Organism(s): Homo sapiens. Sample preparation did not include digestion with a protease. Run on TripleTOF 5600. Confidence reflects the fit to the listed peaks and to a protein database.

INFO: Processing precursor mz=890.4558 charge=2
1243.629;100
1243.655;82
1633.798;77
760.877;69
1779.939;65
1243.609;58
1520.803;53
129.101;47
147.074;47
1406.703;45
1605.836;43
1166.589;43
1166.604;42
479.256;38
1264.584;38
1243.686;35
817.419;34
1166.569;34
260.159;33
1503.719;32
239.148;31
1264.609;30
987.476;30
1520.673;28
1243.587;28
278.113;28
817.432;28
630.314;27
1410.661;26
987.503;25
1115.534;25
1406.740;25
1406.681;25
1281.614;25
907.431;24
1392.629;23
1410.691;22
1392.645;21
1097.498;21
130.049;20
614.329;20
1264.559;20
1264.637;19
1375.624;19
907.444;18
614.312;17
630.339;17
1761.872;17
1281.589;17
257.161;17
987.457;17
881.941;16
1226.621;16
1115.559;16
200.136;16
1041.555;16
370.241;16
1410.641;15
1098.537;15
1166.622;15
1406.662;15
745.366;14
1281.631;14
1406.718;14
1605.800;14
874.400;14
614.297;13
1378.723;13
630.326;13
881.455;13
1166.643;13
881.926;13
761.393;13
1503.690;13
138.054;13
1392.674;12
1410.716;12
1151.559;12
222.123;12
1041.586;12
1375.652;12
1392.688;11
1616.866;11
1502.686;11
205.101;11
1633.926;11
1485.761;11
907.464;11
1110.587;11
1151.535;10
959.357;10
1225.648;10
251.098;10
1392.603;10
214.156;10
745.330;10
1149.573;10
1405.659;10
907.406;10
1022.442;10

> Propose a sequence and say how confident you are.
KQLEDGRTLSDYNIQ
Confidence in the match: confident
Other possibilities: none found

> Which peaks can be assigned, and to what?
* 130.049 = y1-NH3
* 147.074 = y1
* 239.148 = b2-H2O
* 257.161 = b2
* 260.159 = y2
* 370.241 = b3
* 614.312 = b5
* 760.877 = b13++
* 817.419 = b14++
* 881.455 = p-H2O++
* 881.941 = p-NH3++
* 1041.555 = b9
* 1110.587 = b10-H2O
* 1149.573 = y10-NH3
* 1166.589 = y10
* 1225.648 = b11-H2O
* 1226.621 = b11-NH3
* 1243.629 = b11
* 1264.584 = y11-NH3
* 1281.614 = y11
* 1392.645 = y12-H2O
* 1406.681 = b12
* 1410.641 = y12
* 1502.686 = b13-H2O
* 1503.690 = b13-H2O isotope
* 1503.719 = b13-NH3
* 1605.800 = a14
* 1633.798 = b14

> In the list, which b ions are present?
b2, b3, b5, b9, b11, b12, b13 and b14.

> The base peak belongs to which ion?
The peak at m/z 1243.629 belongs to b11, i.e. the first 11 residues (KQLEDGRTLSD), charge 1+.

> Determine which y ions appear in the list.
y1, y2, y10, y11 and y12.

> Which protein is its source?
Ubiquitin-ribosomal protein eL40 fusion protein (UBA52, P62987), residues 48 to 62; number of other genes with the same peptide: 3.